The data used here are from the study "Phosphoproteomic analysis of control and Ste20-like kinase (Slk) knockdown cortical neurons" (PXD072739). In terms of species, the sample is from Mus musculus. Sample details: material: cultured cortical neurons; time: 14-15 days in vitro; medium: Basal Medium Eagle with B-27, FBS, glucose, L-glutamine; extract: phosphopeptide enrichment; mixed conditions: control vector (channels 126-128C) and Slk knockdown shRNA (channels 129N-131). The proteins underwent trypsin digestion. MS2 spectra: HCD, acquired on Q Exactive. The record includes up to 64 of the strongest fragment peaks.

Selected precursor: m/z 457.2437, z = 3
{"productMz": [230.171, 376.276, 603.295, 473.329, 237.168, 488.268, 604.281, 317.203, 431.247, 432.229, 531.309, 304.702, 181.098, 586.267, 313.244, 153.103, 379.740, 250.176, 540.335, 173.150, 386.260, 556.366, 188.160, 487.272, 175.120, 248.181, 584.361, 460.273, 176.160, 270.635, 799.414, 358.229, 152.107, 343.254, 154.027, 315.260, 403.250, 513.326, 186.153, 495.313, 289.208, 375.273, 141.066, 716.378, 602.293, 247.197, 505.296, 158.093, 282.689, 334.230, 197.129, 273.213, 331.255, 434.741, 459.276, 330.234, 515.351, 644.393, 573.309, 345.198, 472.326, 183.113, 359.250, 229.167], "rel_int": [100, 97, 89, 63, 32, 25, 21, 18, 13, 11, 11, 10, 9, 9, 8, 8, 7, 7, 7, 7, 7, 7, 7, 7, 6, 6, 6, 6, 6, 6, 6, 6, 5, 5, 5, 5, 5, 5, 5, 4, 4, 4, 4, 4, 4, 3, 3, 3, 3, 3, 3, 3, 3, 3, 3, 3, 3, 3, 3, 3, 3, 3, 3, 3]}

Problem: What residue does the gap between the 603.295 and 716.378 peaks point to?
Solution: For a gap of 113.083, the match is leucine or isoleucine (L/I), with residue mass 113.084.

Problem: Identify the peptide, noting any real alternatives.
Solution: (tmt)-SNGDLT(ph)PK(tmt)
ID confidence: very strong, 99%

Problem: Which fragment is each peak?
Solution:
ion	m/z
y1	376.276
y2	473.329
y2^2	237.168
b1	317.203
b2	431.247
b3	488.268
b4	603.295
b5	716.378
y1-17	359.250
y3-98	556.366
b4-17	586.267
b6-98	799.414
a1	289.208
a2	403.250
a3	460.273
whole tag	230.171

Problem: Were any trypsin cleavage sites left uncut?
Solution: No site was missed.

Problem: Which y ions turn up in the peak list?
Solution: y1 and y2.

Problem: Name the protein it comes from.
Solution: MARCKS-related protein (Marcksl1, P28667), residues 36 to 43.

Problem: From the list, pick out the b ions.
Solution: b1, b2, b3, b4 and b5.